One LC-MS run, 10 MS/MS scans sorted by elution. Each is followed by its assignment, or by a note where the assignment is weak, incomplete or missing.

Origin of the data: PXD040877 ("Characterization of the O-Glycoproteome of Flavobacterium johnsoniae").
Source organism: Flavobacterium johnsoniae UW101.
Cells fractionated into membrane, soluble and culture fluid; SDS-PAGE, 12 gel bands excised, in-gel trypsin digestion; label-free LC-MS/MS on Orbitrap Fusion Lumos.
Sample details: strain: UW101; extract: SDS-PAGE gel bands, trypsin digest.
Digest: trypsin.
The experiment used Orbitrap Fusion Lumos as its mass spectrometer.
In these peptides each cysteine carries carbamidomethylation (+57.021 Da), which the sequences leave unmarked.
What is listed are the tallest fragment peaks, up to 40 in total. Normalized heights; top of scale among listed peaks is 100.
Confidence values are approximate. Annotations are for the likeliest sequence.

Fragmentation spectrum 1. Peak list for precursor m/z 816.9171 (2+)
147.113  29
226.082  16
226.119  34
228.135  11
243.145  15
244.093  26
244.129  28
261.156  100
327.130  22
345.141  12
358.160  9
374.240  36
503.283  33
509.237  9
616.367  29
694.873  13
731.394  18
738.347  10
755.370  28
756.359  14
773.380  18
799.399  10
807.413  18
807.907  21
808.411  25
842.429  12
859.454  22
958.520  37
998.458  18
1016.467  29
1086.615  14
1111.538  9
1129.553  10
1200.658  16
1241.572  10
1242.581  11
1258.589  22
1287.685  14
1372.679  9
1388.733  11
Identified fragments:
y1 147.113
y2 261.156
y3 374.240
y4 503.283
y5 616.367
y6 731.394
y7 859.454
y8 958.520
y9 1086.615
y10 1200.658
y11 1287.685
y12 1388.733
y12²⁺ 694.873
b2 244.093
b3 345.141
b7 773.380
b9 1016.467
b10 1129.553
b11 1258.589
y2-H2O 243.145
y2-NH3 244.129
y7-NH3 842.429
b2-H2O 226.082
b3-H2O 327.130
b7-H2O 755.370
b7-NH3 756.359
b9-H2O 998.458
b10-H2O 1111.538
b11-NH3 1241.572
prec-H2O²⁺ 807.413
prec-NH3²⁺ 807.907
int(VQ) 228.135
int(DIE) 358.160
prec-NH3²⁺ M+1 808.411
b11-NH3 M+1 1242.581
Assignment: ENTSNKVQDIEINK picked at isotope +1 (99%)
Calculated monoisotopic mass: 1630.8162 Da; From protein: Uncharacterized protein (Fjoh_2052, A5FI92); Order taken from the database: E1-N2

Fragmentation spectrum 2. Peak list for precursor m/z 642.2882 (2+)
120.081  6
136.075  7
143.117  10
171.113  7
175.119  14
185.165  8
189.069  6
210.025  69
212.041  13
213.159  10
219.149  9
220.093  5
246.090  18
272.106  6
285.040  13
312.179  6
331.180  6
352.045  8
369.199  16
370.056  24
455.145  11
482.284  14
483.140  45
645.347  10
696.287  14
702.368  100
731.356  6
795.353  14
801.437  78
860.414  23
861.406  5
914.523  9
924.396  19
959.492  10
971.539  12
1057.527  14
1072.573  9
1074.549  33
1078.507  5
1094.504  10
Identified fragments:
y6 696.287
y7 795.353
y8 924.396
y10 1094.504
b2 189.069
b3 246.090
y7-CH4SO 731.356
Assignment: GMGIEVDETM(+15.99)GK picked at isotope +1 (90%)
Calculated monoisotopic mass: 1281.5581 Da; From protein: Lysine--tRNA ligase (lysS, A5FIL3); Order taken from the database: G1-M2, D7-K12

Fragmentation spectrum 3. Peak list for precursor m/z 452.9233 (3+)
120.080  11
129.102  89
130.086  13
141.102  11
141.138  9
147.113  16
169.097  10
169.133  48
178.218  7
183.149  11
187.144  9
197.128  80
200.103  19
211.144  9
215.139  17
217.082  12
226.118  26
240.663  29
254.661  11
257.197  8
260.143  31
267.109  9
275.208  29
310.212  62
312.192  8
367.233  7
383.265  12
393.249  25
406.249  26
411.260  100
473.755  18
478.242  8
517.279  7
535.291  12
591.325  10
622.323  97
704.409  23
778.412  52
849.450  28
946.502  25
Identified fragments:
y1 147.113
y2 275.208
y3 406.249
y4 535.291
y5 622.323
y7 778.412
y8 849.450
y9 946.502
y9²⁺ 473.755
b2 197.128
b3 310.212
b4 411.260
y1-H2O 129.102
y1-NH3 130.086
y2-H2O 257.197
y4-H2O 517.279
b4-H2O 393.249
a2 169.133
a4 383.265
int(PA-CO) 141.102
int(PA) 169.097
int(LT-CO) 187.144
int(LT) 215.139
int(SE) 217.082
int(PAG) 226.118
int(MK) 260.143
int(LTP) 312.192
Assignment: (+26.02)-VALTPAGVSEMKK (90%)
Calculated monoisotopic mass: 1355.7483 Da; From protein: Alanine dehydrogenase (Fjoh_0022, A5FP13); Order taken from the database: V1-A2, G7-V8

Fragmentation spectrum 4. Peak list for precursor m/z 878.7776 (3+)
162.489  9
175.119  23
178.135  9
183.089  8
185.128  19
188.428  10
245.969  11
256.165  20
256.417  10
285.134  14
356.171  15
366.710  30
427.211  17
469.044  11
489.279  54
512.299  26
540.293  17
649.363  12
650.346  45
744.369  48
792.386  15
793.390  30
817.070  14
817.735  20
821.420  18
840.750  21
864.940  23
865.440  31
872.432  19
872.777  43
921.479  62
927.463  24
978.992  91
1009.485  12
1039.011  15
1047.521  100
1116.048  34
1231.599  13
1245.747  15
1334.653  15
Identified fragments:
y1 175.119
y4 489.279
y6²⁺ 366.710
y11²⁺ 650.346
y15²⁺ 821.420
y16²⁺ 864.940
y17²⁺ 921.479
y18²⁺ 978.992
y19²⁺ 1047.521
y20²⁺ 1116.048
y21³⁺ 793.390
y22³⁺ 817.070
y23³⁺ 840.750
b2 185.128
b3 256.165
b5 540.293
b7 792.386
b13 1334.653
y8-NH3 927.463
y19-NH3²⁺ 1039.011
a5 512.299
prec-NH3³⁺ 872.777
int(FH) 285.134
int(AFH) 356.171
int(AAFH) 427.211
y16²⁺ M+1 865.440
Assignment: IAAFHHDLSGVADQLNPDRSSNLR picked at isotope +1 (99%)
Calculated monoisotopic mass: 2632.3106 Da; From protein: Secretion system C-terminal sorting domain-containing protein (Fjoh_2150, A5FHZ4); Order taken from the database: G10-D13, Q14-D18, R19-S20, S21-L23

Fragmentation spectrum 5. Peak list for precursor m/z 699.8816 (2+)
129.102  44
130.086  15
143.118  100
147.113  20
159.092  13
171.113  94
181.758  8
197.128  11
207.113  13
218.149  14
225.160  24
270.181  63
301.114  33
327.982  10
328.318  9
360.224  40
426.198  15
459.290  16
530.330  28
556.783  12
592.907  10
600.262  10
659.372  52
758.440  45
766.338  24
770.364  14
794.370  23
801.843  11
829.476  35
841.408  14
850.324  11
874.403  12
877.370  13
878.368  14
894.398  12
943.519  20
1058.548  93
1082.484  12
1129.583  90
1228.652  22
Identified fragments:
y1 147.113
y2 218.149
y4 360.224
y5 459.290
y6 530.330
y7 659.372
y8 758.440
y9 829.476
y10 943.519
y11 1058.548
y12 1129.583
y13 1228.652
b2 171.113
b3 270.181
y1-H2O 129.102
y1-NH3 130.086
y12-NH3²⁺ 556.783
a2 143.118
int(AN(+0.98)N) 301.114
Assignment: GIVAN(+0.98)NAVEAVAAAK (98%)
Calculated monoisotopic mass: 1397.7514 Da; From protein: Succinate--CoA ligase [ADP-forming] subunit beta (sucC, A5FHX8); Order taken from the database: G1-I2

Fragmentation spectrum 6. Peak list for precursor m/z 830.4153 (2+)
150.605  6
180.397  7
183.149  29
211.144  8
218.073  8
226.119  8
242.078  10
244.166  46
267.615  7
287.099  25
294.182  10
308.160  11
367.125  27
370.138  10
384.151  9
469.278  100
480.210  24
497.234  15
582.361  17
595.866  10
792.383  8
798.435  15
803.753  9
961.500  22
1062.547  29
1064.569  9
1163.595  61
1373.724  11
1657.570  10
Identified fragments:
y2 244.166
y5 469.278
y6 582.361
y8 798.435
y9 961.500
y10 1062.547
y11 1163.595
y13 1373.724
b3 287.099
b4 384.151
b5 497.234
b4-NH3 367.125
b5-NH3 480.210
int(PI-CO) 183.149
int(PI) 211.144
int(PGA) 226.119
Assignment: N(+0.98)GNPITTYTDIPGAPK (75%); alternatively NGN(+0.98)PITTYTDIPGAPK (15%)
These differ only in where the modification sits.
From protein: YD repeat protein (Fjoh_0606, A5FMC0)

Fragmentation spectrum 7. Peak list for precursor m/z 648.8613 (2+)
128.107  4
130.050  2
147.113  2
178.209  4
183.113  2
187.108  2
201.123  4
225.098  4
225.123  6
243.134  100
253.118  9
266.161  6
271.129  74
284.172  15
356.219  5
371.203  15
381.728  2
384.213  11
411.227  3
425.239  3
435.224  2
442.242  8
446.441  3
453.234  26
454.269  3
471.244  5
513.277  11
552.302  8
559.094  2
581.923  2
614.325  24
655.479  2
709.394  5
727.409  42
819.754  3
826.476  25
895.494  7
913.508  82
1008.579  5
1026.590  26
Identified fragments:
y1 147.113
y2 284.172
y3 371.203
y4 442.242
y5 513.277
y6 614.325
y7 727.409
y8 826.476
y9 913.508
y10 1026.590
b2 271.129
b3 384.213
b4 471.244
y2-H2O 266.161
y7-H2O 709.394
y9-H2O 895.494
y10-H2O 1008.579
b2-H2O 253.118
b4-H2O 453.234
b5-H2O 552.302
a1 130.050
a2 243.134
a3 356.219
int(LS-H2O) 183.113
int(SV) 187.108
int(LS) 201.123
int(SH) 225.098
Assignment: (+42.01)-DLLSVLTAASHK (80%)

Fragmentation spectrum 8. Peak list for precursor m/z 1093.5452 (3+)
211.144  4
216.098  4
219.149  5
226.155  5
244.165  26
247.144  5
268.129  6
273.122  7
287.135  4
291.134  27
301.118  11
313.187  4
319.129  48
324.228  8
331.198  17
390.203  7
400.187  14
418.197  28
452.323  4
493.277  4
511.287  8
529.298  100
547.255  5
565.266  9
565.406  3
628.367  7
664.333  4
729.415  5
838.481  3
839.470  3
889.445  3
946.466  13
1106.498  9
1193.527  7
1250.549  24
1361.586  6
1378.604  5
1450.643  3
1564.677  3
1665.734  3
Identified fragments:
y2 244.165
y3 331.198
y5 529.298
y6 628.367
y7 729.415
y8 889.445
y9 946.466
y10 1106.498
y11 1193.527
y12 1250.549
y13 1378.604
b2 319.129
b3 418.197
b4 565.266
b5 664.333
y2-H2O 226.155
y3-H2O 313.187
y5-H2O 511.287
y13-NH3 1361.586
b2-H2O 301.118
b3-H2O 400.187
b4-H2O 547.255
a2 291.134
a3 390.203
int(PL) 211.144
int(TN) 216.098
int(FV-CO) 219.149
int(FV) 247.144
int(TNA) 287.135
int(PLI) 324.228
int(KPLI) 452.323
int(FVFV) 493.277
Assignment: (+42.01)-EFVFVNNGTKPLIITNAQGSCGCTVPTSPK (85%)
Calculated monoisotopic mass: 3277.6111 Da; From protein: DUF1573 domain-containing protein (Fjoh_1722, A5FJ62); Order taken from the database: E1-F2, N6-A17, P26-T27, P29-K30

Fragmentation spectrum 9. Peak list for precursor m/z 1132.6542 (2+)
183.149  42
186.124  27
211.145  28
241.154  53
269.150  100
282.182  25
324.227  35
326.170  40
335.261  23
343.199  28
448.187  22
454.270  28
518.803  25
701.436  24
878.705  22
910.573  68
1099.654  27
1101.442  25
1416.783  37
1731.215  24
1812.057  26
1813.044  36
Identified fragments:
y8 910.573
y13 1416.783
b2 269.150
b3 326.170
b4 454.270
y3-NH3 343.199
a2 241.154
int(PL-CO) 183.149
int(GK) 186.124
int(PL) 211.145
int(PLA) 282.182
int(PII) 324.227
Assignment: (+26.02)-IEGKPLALGNFSTPIILNNVK (35%)

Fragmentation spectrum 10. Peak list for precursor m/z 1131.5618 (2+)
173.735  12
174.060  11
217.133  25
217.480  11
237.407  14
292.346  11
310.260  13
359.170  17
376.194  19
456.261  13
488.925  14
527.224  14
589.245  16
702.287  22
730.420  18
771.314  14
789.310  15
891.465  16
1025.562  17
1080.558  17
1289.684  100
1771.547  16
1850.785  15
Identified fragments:
y3 376.194
y6 730.420
y11 1289.684
b3 359.170
b6 702.287
b7 789.310
b7-H2O 771.314
a2 217.133
Assignment: (+26.02)-AFNDNNSALPISFDQILNSR (40%)